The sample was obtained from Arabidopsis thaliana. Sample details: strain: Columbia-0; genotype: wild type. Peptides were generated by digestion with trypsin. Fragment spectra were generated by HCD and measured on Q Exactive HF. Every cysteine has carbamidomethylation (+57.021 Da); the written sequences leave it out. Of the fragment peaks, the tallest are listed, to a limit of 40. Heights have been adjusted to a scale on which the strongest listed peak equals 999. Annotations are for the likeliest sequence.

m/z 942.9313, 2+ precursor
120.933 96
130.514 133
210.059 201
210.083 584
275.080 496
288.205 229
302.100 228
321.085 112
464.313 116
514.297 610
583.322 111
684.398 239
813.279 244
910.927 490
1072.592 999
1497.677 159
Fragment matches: 1072.592 = y(9), 514.297 = y(4), 910.927 = parent-CH4SO 2+, 813.279 = b(6), 684.398 = y(6), 288.205 = y(2)
Proposed sequence: [Acetyl]-M[Oxidation]DQDQHPQYGIPELR
ID confidence: highly likely, 90%
Formula: C80H121N23O28S; Calculated mass: 1883.8472 Da; Error: +0.4 ppm; Matched intensity: 56%; Measured neutral mass: 1883.848 Da